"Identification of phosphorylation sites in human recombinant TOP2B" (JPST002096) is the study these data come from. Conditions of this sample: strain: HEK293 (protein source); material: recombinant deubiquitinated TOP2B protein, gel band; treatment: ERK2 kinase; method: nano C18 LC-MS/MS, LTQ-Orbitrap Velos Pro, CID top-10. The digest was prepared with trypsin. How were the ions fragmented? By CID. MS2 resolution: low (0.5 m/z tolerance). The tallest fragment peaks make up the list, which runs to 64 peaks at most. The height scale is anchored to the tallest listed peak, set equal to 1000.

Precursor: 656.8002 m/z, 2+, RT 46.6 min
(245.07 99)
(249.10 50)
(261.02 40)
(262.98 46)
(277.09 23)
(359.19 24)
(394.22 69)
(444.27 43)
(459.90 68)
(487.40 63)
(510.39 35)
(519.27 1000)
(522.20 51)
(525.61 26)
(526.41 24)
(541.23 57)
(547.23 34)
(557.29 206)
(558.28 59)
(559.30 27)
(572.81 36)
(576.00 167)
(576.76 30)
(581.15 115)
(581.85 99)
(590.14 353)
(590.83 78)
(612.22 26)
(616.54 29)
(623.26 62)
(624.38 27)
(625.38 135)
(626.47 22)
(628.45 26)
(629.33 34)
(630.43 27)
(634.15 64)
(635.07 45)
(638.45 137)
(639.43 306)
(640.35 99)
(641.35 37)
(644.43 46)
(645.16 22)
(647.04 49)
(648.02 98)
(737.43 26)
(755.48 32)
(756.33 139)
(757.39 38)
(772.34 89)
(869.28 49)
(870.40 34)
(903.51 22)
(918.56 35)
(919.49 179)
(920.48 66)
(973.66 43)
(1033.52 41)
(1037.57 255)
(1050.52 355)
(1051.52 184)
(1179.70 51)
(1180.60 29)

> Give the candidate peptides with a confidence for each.
KEWLTNFMED (secure, 99%)

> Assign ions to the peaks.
{"245.07": "y_2-H2O", "262.98": "y_2", "394.22": "y_3", "444.27": "b_3", "541.23": "y_4", "557.29": "b_4", "558.28": "b_4 isotope", "590.14": "b_9++", "648.02": "p-H2O++", "755.48": "b_6-NH3", "756.33": "y_6", "757.39": "y_6 isotope", "772.34": "b_6", "919.49": "b_7", "920.48": "b_7 isotope", "1033.52": "b_8-NH3", "1050.52": "b_8", "1051.52": "b_8 isotope", "1179.70": "b_9", "1180.60": "b_9 isotope"}

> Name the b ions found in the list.
b3, b4, b6, b7, b8 and b9.

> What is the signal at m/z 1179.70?
The ion b_9 accounts for m/z 1179.70: the first 9 residues (KEWLTNFME), charge 1+.

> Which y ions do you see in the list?
y2, y3, y4 and y6.